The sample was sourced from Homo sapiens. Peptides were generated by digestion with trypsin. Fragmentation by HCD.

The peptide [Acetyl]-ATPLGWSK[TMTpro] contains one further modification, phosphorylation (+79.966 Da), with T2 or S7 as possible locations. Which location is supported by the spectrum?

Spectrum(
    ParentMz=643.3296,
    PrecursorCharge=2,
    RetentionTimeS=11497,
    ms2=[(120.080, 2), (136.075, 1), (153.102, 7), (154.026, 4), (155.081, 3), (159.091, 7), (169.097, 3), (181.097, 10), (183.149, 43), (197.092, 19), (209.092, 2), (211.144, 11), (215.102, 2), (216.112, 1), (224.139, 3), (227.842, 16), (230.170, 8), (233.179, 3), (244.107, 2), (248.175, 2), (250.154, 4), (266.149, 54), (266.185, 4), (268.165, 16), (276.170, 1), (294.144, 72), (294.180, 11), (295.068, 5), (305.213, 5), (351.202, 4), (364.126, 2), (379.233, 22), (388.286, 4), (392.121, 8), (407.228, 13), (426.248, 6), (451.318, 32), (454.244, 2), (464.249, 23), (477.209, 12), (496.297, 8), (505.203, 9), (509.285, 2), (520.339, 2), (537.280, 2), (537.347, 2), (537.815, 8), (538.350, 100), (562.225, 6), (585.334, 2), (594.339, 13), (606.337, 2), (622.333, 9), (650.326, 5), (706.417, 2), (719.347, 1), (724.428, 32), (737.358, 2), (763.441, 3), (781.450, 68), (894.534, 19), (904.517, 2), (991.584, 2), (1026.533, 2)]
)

Take y2 at 538.350, y3 at 724.428 and y4 at 781.450: this evidence fits T2 and not S7. It sits on T2: [Acetyl]-AT[Phospho]PLGWSK[TMTpro].

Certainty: 99%
Annotated peaks:
ion	m/z
W immonium	159.091
PL-CO internal	183.149
b2-H3PO4	197.092
PL internal	211.144
GW-CO internal	216.112
GW internal	244.107
PLG internal	268.165
b3-H3PO4	294.144
b2	295.068
whole tag	305.213
a3	364.126
b3	392.121
b4-H3PO4	407.228
y1	451.318
PLGW internal	454.244
b5-H3PO4	464.249
a4	477.209
y6++	496.297
b4	505.203
y2-H2O	520.339
y7-H3PO4++	537.815
y2	538.350
b5	562.225
precursor-H3PO4++	594.339
b6-H3PO4	650.326
y3-H2O	706.417
y3	724.428
b7-H3PO4	737.358
y4-H2O	763.441
y4	781.450
y5	894.534
y6	991.584